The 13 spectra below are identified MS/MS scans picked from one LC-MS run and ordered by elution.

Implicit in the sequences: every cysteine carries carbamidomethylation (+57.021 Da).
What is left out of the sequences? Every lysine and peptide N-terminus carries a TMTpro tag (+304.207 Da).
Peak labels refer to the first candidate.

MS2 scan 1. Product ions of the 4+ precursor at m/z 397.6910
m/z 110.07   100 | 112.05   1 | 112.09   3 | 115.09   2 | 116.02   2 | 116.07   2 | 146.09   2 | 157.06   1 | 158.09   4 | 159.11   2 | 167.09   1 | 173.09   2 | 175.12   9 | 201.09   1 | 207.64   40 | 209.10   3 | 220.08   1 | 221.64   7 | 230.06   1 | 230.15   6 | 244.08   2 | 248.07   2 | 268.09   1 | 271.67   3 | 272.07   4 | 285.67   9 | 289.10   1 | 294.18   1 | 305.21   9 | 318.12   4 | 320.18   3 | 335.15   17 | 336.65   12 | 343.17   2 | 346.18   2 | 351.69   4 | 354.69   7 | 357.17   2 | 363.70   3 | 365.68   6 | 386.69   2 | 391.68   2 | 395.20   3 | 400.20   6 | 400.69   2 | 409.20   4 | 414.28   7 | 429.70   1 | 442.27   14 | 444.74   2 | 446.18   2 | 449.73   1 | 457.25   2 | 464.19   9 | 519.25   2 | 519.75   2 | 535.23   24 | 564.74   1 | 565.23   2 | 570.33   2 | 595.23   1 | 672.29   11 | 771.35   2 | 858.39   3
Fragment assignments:
- y1+ +R, 175.12
- y2+ +C, 335.15
- y3+ +E, 464.19
- y4+ +A, 535.23
- y5+ +H, 672.29
- y5++, 336.65
- y6+ +V, 771.35
- y7+ +S, 858.39
- y7++, 429.70
- b1+ +H, 442.27
- b1++, 221.64
- b2+ +Q, 570.33
- b2++, 285.67
- b3++ +C, 365.68
- b4++ +S, 409.20
- y1-NH3+, 158.09
- y2-NH3+, 318.12
- y3-H2O+, 446.18
- y9-H2O++, 564.74
- y9-NH3++, 565.23
- b3-NH3++, 357.17
- b4-H2O++, 400.20
- b4-NH3++, 400.69
- b5-H2O++, 449.73
- a1+, 414.28
- internal AE-CO, 173.09
- internal AE, 201.09
- internal HA, 209.10
- internal CS-CO, 220.08
- internal CS-H2O, 230.06
- internal CS, 248.07
- internal QC, 289.10
- internal SVHA, 395.20
- Imm-H, 110.07
- Imm-R-NH3, 112.09
- cleaved tag, 305.21
Plausible peptides:
1. HQCSVHAECR | near certain, 99%
PTMs: only the fixed ones

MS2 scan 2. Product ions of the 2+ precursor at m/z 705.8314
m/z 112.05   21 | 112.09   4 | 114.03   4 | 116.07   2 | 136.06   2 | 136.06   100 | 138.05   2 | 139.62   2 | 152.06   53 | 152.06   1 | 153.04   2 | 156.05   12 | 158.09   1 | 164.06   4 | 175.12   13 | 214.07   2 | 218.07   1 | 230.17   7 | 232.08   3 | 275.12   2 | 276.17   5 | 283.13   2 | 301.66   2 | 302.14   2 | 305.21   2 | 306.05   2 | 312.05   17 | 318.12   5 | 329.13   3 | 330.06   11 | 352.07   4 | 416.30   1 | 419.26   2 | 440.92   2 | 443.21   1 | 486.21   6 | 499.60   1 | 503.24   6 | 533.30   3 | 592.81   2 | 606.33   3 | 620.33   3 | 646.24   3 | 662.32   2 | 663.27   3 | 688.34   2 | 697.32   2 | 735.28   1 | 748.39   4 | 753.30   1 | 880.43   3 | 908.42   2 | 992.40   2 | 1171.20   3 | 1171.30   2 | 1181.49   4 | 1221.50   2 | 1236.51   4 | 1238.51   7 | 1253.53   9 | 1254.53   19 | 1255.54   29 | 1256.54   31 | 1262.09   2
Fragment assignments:
- y1+ +R, 175.12
- y4+ +PAC, 503.24
- y5+ +C, 663.27
- y8+ +NSQ, 992.40
- b1+ +N, 419.26
- b2+ +N, 533.30
- b3+ +S, 620.33
- b4+ +Q, 748.39
- b5+ +C, 908.42
- y1-NH3+, 158.09
- y2-NH3+, 318.12
- y4-NH3+, 486.21
- y5-NH3+, 646.24
- a5+, 880.43
- p-NH3++, 697.32
- Imm-R-NH3, 112.09
- cleaved tag, 305.21
Plausible peptides:
1. NNSQCPACR | very likely, 90%
PTMs: only the fixed ones

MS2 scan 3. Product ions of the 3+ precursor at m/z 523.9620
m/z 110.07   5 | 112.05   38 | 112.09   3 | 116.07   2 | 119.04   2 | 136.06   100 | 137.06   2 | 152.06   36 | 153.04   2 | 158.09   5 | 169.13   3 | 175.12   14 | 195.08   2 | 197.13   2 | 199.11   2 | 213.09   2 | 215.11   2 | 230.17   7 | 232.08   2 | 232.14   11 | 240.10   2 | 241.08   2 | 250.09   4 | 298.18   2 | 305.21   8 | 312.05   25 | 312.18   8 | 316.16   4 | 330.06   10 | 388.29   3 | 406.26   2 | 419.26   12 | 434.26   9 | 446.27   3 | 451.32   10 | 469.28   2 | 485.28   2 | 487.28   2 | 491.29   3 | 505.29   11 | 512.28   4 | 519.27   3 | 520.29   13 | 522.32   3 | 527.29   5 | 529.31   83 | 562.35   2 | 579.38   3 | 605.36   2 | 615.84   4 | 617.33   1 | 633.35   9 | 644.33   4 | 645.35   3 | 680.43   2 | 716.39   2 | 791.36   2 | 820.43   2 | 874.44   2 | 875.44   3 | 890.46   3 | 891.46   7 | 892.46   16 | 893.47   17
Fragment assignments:
- y1+ +K, 451.32
- y2+ +Q, 579.38
- y3+ +T, 680.43
- b1+ +E, 434.26
- b2+ +A, 505.29
- b3+ +Q, 633.35
- b5+ +QE, 890.46
- y2-NH3+, 562.35
- b2-H2O+, 487.28
- a1+, 406.26
- a3+, 605.36
- cleaved tag, 305.21
Plausible peptides:
1. EAQQETQK | very likely, 90%
PTMs: only the fixed ones

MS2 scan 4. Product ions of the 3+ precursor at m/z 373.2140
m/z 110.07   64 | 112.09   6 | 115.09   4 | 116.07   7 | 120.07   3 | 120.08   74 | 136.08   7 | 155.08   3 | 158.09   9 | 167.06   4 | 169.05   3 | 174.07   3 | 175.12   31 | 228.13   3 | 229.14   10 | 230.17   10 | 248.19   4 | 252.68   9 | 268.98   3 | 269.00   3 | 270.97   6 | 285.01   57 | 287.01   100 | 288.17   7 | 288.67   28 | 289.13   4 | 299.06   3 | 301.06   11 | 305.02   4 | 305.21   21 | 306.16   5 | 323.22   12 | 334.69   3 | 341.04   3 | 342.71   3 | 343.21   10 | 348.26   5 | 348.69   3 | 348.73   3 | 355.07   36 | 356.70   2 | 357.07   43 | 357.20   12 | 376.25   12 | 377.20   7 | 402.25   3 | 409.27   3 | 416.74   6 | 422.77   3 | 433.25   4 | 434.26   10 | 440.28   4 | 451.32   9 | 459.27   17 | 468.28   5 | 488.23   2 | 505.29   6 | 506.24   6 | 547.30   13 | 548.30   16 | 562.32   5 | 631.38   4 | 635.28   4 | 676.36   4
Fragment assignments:
- y1+ +R, 175.12
- y3+ +LN, 402.25
- y4+ +G, 459.27
- b1+ +A, 376.25
- b2+ +E, 505.29
- b3+ +G, 562.32
- y1-NH3+, 158.09
- a1+, 348.26
- Imm-R-NH3, 112.09
- cleaved tag, 305.21
Plausible peptides:
1. AEGPGLNR | very likely, 90%
PTMs: only the fixed ones

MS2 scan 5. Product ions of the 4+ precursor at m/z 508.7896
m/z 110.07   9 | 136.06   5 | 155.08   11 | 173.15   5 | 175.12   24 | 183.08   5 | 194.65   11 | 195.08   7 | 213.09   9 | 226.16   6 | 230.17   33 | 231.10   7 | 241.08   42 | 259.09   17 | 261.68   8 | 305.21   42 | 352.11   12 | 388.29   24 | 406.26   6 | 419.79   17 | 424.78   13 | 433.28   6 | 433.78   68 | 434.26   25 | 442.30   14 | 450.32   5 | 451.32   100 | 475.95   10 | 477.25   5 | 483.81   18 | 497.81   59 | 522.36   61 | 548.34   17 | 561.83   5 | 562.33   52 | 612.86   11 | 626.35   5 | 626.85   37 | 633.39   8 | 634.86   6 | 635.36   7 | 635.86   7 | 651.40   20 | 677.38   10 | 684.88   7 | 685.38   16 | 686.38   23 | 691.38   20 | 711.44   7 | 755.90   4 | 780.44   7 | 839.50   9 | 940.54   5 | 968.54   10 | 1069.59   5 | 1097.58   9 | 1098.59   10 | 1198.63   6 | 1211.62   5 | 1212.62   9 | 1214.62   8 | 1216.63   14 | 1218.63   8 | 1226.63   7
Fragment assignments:
- y1+ +K, 451.32
- y1++, 226.16
- y2+ +A, 522.36
- y2++, 261.68
- y3+ +E, 651.40
- y4+ +E, 780.44
- b1+ +E, 434.26
- b2++ +K, 433.78
- b3++ +Q, 497.81
- b4++ +E, 562.33
- b5++ +E, 626.85
- b6++ +E, 691.38
- b7++ +E, 755.90
- y3-H2O+, 633.39
- b2-H2O++, 424.78
- a1+, 406.26
- internal EE-CO, 231.10
- internal EE-H2O, 241.08
- internal EE, 259.09
- cleaved tag, 305.21
Plausible peptides:
1. EKQEEEEAK | near certain, 99%
PTMs: only the fixed ones

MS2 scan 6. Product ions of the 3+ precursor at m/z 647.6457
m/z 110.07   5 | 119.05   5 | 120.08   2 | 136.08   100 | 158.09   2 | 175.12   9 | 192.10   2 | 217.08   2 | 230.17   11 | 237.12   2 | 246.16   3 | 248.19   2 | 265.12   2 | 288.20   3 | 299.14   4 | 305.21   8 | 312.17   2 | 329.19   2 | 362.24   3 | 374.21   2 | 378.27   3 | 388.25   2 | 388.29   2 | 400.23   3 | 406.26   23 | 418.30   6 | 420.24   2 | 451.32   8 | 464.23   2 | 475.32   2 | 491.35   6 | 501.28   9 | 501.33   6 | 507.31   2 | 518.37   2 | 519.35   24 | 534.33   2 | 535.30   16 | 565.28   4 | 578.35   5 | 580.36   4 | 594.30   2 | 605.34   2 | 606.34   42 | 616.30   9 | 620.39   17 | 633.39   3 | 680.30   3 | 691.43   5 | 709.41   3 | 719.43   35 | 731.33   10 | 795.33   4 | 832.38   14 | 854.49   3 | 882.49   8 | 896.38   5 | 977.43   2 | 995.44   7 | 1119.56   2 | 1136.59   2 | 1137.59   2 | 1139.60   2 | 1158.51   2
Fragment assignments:
- y1+ +R, 175.12
- y2+ +A, 246.16
- y4+ +AM[Oxidation], 464.23
- y5+ +T, 565.28
- y6+ +D, 680.30
- y7+ +D, 795.33
- y8+ +T, 896.38
- b1+ +T, 406.26
- b2+ +E, 535.30
- b3+ +A, 606.34
- b4+ +L, 719.43
- b5+ +Y, 882.49
- y1-NH3+, 158.09
- y3-CH4SO+, 329.19
- y4-CH4SO+, 400.23
- y5-CH4SO+, 501.28
- y6-CH4SO+, 616.30
- y7-CH4SO+, 731.33
- y8-CH4SO+, 832.38
- y9-CH4SO+, 995.44
- y10-CH4SO+, 1158.51
- a1+, 378.27
- a2+, 507.31
- a3+, 578.35
- a4+, 691.43
- a5+, 854.49
- internal TD, 217.08
- internal YT-CO, 237.12
- internal YT, 265.12
- Imm-Y, 136.08
- cleaved tag, 305.21
Plausible peptides:
1. TEALYYTDDTAM[Oxidation]AR | near certain, 99%
PTMs: oxidation on M12

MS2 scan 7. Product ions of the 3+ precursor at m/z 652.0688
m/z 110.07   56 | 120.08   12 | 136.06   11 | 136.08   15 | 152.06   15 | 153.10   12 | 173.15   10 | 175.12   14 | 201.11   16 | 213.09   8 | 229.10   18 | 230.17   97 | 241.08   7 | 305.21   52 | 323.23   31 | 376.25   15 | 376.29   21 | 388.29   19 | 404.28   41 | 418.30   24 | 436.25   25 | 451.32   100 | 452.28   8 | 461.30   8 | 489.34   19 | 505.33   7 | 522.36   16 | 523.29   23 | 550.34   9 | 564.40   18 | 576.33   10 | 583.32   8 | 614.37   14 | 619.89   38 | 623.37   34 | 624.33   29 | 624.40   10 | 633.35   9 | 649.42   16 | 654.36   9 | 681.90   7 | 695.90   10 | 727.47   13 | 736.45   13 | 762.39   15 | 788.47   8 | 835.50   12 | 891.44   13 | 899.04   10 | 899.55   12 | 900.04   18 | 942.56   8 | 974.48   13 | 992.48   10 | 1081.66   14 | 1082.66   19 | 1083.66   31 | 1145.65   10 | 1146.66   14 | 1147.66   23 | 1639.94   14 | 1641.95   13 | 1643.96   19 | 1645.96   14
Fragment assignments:
- y1+ +K, 451.32
- y2+ +I, 564.40
- y3+ +Y, 727.47
- y5+ +SQ, 942.56
- b4++, 550.34
- b5++ +Q, 614.37
- b6++ +Y, 695.90
- b4-H2O+, 1081.66
- b4-NH3+, 1082.66
- Imm-F, 120.08
- Imm-Y, 136.08
- cleaved tag, 305.21
Plausible peptides:
1. KQFSQYIK | near certain, 99%
PTMs: only the fixed ones

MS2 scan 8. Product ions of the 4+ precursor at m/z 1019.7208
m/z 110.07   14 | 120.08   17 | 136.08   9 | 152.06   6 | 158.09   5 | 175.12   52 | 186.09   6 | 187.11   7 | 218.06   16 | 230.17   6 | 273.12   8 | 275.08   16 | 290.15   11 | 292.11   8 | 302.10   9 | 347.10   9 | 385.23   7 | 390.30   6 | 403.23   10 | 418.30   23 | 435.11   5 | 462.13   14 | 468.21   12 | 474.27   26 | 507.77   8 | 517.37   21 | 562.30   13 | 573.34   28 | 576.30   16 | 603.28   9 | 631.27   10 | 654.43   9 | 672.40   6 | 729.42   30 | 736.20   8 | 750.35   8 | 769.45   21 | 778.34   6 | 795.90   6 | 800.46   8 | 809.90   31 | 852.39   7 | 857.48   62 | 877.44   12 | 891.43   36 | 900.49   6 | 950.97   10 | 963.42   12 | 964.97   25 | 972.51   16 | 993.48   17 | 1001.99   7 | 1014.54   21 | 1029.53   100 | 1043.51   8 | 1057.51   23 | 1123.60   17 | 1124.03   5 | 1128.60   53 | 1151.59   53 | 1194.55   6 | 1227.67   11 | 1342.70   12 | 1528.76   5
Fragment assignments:
- y1+ +R, 175.12
- y2+ +D, 290.15
- y3+ +L, 403.23
- y4+ +A, 474.27
- y5+ +V, 573.34
- y6+ +V, 672.40
- y7+ +G, 729.42
- y8+ +A, 800.46
- y9+ +G, 857.48
- y10+ +D, 972.51
- y11+ +G, 1029.53
- y12+ +V, 1128.60
- y13+ +V, 1227.67
- y14+ +D, 1342.70
- y16+ +GE, 1528.76
- b1+ +L, 418.30
- b2+ +V, 517.37
- b3+ +H, 654.43
- b4+ +D, 769.45
- b4++, 385.23
- b5+ +M, 900.49
- b6+ +N, 1014.54
- b6++, 507.77
- b7+ +H, 1151.59
- b7++, 576.30
- b12++, 809.90
- b13++ +Y, 891.43
- b14++ +F, 964.97
- b15++ +G, 993.48
- b16++ +Q, 1057.51
- b19++ +CGG, 1194.55
- y1-NH3+, 158.09
- y2-NH3+, 273.12
- a1+, 390.30
- a7+, 1123.60
- internal GQ, 186.09
- internal CG, 218.06
- internal CGG, 275.08
- internal GED, 302.10
- internal CGE, 347.10
- internal CGGC, 435.11
- internal CGED, 462.13
- internal PPSGE, 468.21
- internal PPSGEY, 631.27
- Imm-H, 110.07
- Imm-F, 120.08
- Imm-Y, 136.08
Plausible peptides:
1. LVHDMNHPPSGEYFGQCGGCGEDVVGDGAGVVALDR | near certain, 99%
PTMs: only the fixed ones

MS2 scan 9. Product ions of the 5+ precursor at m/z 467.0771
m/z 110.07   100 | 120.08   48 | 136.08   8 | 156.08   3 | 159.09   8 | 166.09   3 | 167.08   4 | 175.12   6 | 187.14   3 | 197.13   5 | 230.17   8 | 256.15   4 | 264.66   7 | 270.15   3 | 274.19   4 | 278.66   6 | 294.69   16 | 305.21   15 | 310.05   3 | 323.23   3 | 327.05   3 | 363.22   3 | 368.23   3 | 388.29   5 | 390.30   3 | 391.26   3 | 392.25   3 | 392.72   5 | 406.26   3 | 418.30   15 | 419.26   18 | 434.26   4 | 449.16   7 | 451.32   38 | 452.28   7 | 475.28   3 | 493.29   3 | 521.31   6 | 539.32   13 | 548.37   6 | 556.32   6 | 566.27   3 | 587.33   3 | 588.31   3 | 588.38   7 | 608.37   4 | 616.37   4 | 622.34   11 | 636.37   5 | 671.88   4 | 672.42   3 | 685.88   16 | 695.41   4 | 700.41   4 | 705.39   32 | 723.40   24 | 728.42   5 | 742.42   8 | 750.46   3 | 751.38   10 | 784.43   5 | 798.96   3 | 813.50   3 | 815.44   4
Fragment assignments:
- y1+ +K, 451.32
- y2+ +H, 588.38
- y2++, 294.69
- y3++ +F, 368.23
- b1+ +N, 419.26
- b2+ +H, 556.32
- b2++, 278.66
- b4+ +LD, 784.43
- b4++, 392.72
- b9++, 685.88
- b10++ +L, 742.42
- b11++ +L, 798.96
- b2-NH3++, 270.15
- a1+, 391.26
- internal PV, 197.13
- Imm-H, 110.07
- Imm-F, 120.08
- Imm-Y, 136.08
- cleaved tag, 305.21
Plausible peptides:
1. NHLDYRPVALLFHK | near certain, 99%
PTMs: only the fixed ones

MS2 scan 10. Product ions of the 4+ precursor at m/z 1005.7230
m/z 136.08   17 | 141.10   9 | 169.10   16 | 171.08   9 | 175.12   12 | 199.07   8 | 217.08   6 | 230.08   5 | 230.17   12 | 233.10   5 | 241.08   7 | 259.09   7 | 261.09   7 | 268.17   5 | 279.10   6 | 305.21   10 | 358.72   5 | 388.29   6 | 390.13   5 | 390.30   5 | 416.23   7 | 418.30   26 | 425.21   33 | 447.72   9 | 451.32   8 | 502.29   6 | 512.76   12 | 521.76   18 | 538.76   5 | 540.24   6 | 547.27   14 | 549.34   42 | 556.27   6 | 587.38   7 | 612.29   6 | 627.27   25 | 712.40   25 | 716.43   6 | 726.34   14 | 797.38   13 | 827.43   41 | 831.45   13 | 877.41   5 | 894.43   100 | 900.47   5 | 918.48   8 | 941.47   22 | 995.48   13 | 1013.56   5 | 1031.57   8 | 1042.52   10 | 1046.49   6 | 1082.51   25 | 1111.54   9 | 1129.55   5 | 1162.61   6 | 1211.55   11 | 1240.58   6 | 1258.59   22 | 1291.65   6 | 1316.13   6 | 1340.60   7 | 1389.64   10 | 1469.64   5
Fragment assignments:
- y1+ +R, 175.12
- y3+ +YS, 425.21
- y4+ +D, 540.24
- y5+ +S, 627.27
- y6+ +V, 726.34
- y7+ +A, 797.38
- y8+ +P, 894.43
- y8++, 447.72
- y9+ +T, 995.48
- y10+ +S, 1082.51
- y11+ +E, 1211.55
- y12+ +E, 1340.60
- y13+ +E, 1469.64
- y21++, 1316.13
- b1+ +L, 418.30
- b2+ +M, 549.34
- b3+ +Y, 712.40
- b4+ +D, 827.43
- b5+ +N, 941.47
- b6+ +T, 1042.52
- b7+ +S, 1129.55
- b8+ +E, 1258.59
- b9+ +M, 1389.64
- y8-NH3+, 877.41
- b7-H2O+, 1111.54
- b8-H2O+, 1240.58
- a1+, 390.30
- internal PA-CO, 141.10
- internal PA, 169.10
- internal SE-H2O, 199.07
- internal SE, 217.08
- internal DN, 230.08
- internal EM-CO, 233.10
- internal EE-H2O, 241.08
- internal EE, 259.09
- internal EM, 261.09
- internal PAV, 268.17
- internal YD, 279.10
- internal MEE, 390.13
- internal PGK, 587.38
- internal PGKE, 716.43
- internal PGKED, 831.45
- internal PGKEDS, 918.48
- Imm-Y, 136.08
- cleaved tag, 305.21
Plausible peptides:
1. LMYDNTSEMPGKEDSIMEEESTPAVSDYSR | near certain, 99%
PTMs: only the fixed ones

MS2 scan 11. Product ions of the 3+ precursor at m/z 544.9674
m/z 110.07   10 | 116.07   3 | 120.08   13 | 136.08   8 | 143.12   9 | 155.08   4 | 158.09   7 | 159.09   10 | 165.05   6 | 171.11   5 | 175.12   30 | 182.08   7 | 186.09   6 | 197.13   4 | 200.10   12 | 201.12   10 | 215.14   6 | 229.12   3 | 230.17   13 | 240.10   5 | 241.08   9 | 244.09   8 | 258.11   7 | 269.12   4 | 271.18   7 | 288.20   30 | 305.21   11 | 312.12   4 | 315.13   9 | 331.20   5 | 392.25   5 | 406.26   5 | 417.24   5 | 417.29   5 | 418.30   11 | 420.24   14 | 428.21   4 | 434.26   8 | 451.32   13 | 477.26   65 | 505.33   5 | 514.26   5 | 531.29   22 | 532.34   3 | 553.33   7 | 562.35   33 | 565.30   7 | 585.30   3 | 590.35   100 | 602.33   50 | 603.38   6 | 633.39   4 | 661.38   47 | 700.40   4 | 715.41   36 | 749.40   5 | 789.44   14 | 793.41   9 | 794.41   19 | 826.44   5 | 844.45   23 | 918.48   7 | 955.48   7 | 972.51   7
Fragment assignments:
- y1+ +R, 175.12
- y2+ +I, 288.20
- y3+ +E, 417.24
- y4+ +N, 531.29
- y5+ +A, 602.33
- y6+ +L, 715.41
- y7+ +E, 844.45
- y8+ +Q, 972.51
- b1+ +D, 420.24
- b2+ +G, 477.26
- b3+ +L, 590.35
- b4+ +A, 661.38
- b5+ +Q, 789.44
- b6+ +E, 918.48
- y1-NH3+, 158.09
- y2-NH3+, 271.18
- y4-NH3+, 514.26
- y5-NH3+, 585.30
- y7-H2O+, 826.44
- y8-NH3+, 955.48
- a1+, 392.25
- a3+, 562.35
- a4+, 633.39
- internal GL-CO, 143.12
- internal GL, 171.11
- internal AN, 186.09
- internal AQ, 200.10
- internal QE-H2O, 240.10
- internal NE, 244.09
- internal QE, 258.11
- internal ANE, 315.13
- internal ELAN, 428.21
- cleaved tag, 305.21
Plausible peptides:
1. DGLAQELANEIR | near certain, 99%
PTMs: only the fixed ones

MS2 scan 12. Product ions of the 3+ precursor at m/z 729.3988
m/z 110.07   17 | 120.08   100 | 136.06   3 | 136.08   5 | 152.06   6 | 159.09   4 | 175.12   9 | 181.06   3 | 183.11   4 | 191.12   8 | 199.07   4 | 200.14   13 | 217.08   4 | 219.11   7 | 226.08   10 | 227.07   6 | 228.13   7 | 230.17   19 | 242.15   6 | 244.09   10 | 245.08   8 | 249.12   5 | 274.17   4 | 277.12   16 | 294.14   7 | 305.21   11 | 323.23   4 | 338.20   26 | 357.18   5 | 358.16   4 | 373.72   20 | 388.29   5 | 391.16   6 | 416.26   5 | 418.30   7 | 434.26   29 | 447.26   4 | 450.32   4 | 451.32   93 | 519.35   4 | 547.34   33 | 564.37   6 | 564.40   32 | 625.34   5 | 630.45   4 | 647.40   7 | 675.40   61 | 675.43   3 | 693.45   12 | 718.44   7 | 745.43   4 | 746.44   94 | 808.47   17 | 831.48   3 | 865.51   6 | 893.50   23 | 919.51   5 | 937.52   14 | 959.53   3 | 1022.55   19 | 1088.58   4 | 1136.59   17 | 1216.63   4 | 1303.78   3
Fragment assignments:
- y1+ +K, 451.32
- y2+ +I, 564.40
- y3+ +E, 693.45
- y4+ +D, 808.47
- y5+ +E, 937.52
- b1+ +E, 434.26
- b2+ +L, 547.34
- b3+ +Q, 675.40
- b4+ +A, 746.44
- b5+ +F, 893.50
- b6+ +E, 1022.55
- b7+ +N, 1136.59
- y3-H2O+, 675.43
- y5-H2O+, 919.51
- a2+, 519.35
- a3+, 647.40
- a4+, 718.44
- a5+, 865.51
- internal AF-CO, 191.12
- internal NI-CO, 200.14
- internal ED-CO, 217.08
- internal AF, 219.11
- internal EN-H2O, 226.08
- internal ED-H2O, 227.07
- internal NI, 228.13
- internal LQ, 242.15
- internal EN, 244.09
- internal ED, 245.08
- internal FE-CO, 249.12
- internal FE, 277.12
- internal ENI, 357.18
- internal IED, 358.16
- internal FEN, 391.16
- Imm-F, 120.08
- cleaved tag, 305.21
Plausible peptides:
1. ELQAFENIEDEIK | near certain, 99%
PTMs: only the fixed ones

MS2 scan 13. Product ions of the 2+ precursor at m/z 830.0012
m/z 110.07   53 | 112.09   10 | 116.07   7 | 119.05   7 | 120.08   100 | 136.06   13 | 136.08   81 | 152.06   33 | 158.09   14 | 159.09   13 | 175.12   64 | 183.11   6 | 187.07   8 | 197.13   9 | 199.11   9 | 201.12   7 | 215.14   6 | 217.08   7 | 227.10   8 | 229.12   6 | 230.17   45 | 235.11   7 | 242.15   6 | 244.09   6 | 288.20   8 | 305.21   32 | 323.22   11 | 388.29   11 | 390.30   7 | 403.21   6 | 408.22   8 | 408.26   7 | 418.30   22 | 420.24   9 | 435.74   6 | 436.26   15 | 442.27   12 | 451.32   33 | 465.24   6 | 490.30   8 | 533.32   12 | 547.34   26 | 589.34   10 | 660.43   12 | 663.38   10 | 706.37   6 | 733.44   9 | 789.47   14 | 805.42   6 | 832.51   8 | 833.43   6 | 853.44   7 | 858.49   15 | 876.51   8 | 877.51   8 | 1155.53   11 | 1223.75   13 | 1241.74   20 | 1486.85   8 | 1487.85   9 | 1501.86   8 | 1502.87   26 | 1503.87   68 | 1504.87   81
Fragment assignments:
- y1+ +R, 175.12
- y2+ +L, 288.20
- y13+, 1223.75
- b1+ +M, 436.26
- b6+, 805.42
- y1-NH3+, 158.09
- a1+, 408.26
- Imm-R-NH3, 112.09
- cleaved tag, 305.21
Plausible peptides:
1. MGPSGAALGVLILR | very likely, 90%
PTMs: only the fixed ones

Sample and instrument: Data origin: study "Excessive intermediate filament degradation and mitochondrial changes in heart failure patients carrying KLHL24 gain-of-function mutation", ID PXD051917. Taxon: Homo sapiens. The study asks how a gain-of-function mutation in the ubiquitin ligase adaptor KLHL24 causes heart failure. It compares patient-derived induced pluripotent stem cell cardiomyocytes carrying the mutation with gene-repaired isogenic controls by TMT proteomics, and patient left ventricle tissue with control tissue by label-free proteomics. Digestion was done with trypsin. Acquired on Orbitrap Exploris 480 with HCD.